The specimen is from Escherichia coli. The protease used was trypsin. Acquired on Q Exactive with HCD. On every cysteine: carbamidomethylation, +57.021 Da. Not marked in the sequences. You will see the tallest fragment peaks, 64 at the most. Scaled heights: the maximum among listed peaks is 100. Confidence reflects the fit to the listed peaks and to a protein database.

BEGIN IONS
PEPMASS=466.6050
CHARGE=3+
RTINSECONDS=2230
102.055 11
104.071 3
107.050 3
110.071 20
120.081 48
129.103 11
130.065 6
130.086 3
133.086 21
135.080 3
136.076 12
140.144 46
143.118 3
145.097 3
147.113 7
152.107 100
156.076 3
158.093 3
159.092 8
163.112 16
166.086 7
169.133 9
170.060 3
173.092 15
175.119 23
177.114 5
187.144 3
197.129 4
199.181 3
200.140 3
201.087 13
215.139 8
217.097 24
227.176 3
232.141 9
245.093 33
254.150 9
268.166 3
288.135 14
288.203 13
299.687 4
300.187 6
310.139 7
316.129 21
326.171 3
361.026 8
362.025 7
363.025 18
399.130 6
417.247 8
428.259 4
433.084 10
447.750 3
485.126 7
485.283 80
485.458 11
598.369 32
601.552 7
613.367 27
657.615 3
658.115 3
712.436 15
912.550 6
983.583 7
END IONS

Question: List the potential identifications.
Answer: AEITASLVK[Crotonyl]ELR
Certainty: 99%

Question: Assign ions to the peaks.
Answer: 102.055 immonium E; 158.093 y(1)-NH3; 173.092 a(2); 175.119 y(1); 201.087 b(2); 288.203 y(2); 417.247 y(3); 613.367 y(4); 712.436 y(5); 912.550 y(7); 983.583 y(8)

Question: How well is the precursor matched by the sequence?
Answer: Since the calculated m/z is 466.6048, the error works out to +0.4 ppm.